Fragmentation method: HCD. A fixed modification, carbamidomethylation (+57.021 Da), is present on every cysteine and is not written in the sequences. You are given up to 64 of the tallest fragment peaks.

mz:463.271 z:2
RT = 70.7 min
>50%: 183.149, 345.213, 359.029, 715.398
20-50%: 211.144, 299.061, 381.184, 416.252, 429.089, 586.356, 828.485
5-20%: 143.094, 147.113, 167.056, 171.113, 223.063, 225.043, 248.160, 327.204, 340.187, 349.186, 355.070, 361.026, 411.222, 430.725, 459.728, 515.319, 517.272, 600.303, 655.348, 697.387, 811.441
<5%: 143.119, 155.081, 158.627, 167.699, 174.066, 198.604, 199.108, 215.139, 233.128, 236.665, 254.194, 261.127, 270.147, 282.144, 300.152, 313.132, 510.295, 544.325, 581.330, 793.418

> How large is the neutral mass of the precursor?
From (m/z − 1.00728) × 2 we get 924.527 Da.

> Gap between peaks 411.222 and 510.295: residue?
A difference of 99.073 is observed; it matches valine (V), residue mass 99.068.

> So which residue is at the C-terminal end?
That is lysine (K).

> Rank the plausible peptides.
PLEAVAPTK (0.99)

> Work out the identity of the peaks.
143.119 internal AV-CO, 147.113 y1, 171.113 internal AV, 183.149 a2, 199.108 internal PT, 211.144 b2, 248.160 y2, 270.147 internal APT, 327.204 y3-H2O, 340.187 b3, 345.213 y3, 411.222 b4, 416.252 y4, 510.295 b5, 515.319 y5, 581.330 b6, 586.356 y6, 697.387 y7-H2O, 715.398 y7, 828.485 y8

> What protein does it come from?
Filamin-A (FLNA, P21333), residues 1058 to 1066.

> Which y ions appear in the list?
y1, y2, y3, y4, y5, y6, y7 and y8.

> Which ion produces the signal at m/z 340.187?
The signal at m/z 340.187 is annotated b3: the first 3 residues (PLE), charge 1+.

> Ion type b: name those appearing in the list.
b2, b3, b4, b5 and b6.